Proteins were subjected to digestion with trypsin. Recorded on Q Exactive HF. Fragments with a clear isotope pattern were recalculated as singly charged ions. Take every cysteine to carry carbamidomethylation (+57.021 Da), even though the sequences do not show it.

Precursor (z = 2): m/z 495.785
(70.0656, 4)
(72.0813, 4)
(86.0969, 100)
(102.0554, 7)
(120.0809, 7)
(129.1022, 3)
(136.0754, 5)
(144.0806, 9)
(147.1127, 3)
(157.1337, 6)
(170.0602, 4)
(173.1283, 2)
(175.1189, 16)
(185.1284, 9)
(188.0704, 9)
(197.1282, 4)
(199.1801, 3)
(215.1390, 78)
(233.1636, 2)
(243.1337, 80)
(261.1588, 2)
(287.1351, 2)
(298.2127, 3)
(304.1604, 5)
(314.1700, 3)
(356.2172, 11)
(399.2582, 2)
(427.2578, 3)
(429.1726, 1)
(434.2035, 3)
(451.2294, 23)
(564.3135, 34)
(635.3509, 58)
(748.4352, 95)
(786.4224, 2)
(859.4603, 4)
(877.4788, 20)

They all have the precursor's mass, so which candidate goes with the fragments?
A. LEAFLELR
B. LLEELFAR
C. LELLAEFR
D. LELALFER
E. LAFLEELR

The answer is D, LELALFER. How many b and y ions does each candidate match? 5 for A, 4 for B, 7 for C, 10 for D and 3 for E.

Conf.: secure
Peaks accounted for: 175.1189 -> y1, 304.1604 -> y2, 451.2294 -> y3, 564.3135 -> y4, 635.3509 -> y5, 748.4352 -> y6, 877.4788 -> y7, 243.1337 -> b2, 356.2172 -> b3, 427.2578 -> b4, 287.1351 -> y2-17, 434.2035 -> y3-17, 859.4603 -> y7-18, 215.1390 -> a2, 399.2582 -> a4, 157.1337 -> internal-LA-28, 185.1284 -> internal-LA, 233.1636 -> internal-LF-28, 261.1588 -> internal-LF, 298.2127 -> internal-LAL, 314.1700 -> internal-ELA, 86.0969 -> L/I immonium, 102.0554 -> E immonium, 120.0809 -> F immonium